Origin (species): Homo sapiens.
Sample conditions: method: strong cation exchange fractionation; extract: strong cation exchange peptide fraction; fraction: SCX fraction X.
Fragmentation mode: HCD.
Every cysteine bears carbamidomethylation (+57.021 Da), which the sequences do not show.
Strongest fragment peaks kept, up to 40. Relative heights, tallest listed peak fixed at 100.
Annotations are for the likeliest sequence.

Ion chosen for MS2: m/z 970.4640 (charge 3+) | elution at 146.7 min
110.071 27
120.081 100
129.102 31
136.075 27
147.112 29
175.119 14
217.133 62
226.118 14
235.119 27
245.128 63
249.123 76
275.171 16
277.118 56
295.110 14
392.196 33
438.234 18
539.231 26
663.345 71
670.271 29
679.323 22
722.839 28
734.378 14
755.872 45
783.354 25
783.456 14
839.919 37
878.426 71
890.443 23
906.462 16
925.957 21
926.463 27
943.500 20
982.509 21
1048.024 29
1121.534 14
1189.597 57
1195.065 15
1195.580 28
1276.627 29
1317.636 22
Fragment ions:
* 110.071 = H immonium
* 120.081 = F immonium
* 129.102 = y1-H2O
* 136.075 = Y immonium
* 147.112 = y1
* 217.133 = int(PF-CO)
* 226.118 = int(PQ)
* 235.119 = int(PH)
* 245.128 = int(PF)
* 249.123 = a2
* 275.171 = y2
* 277.118 = b2
* 295.110 = int(FM[+15.9949])
* 392.196 = int(PFF)
* 438.234 = y3
* 539.231 = int(PFFM[+15.9949])
* 663.345 = y5
* 670.271 = int(PFFM[+15.9949]M)
* 734.378 = y6
* 755.872 = y13++
* 783.354 = int(PFFM[+15.9949]MI)
* 839.919 = y15++
* 878.426 = y23+++
* 890.443 = y16++
* 906.462 = y8
* 925.957 = y17++
* 926.463 = y17++ isotope
* 982.509 = y18++
* 1048.024 = y19++
* 1121.534 = y20++
* 1189.597 = y10
* 1195.065 = y21++
* 1276.627 = y11
Call: FEPFFM[+15.9949]MIATPAPHSPWTAAPQYQK
Conf.: 90%
Other contenders: FEPFFMM[+15.9949]IATPAPHSPWTAAPQYQK, 10%
The site of the modification is ambiguous.
Modifications: oxidation on M6
Precursor error: -0.5 ppm
Matched intensity: 89%
Protein: N-acetylglucosamine-6-sulfatase (GNS, P15586)
Species: Homo sapiens
Neutral mass: 2908.370 Da
Stretches of unproven order: F1-E2, P3-F4, P11-A12, P13-H14, P16-W17, T18-A19, P21-Q22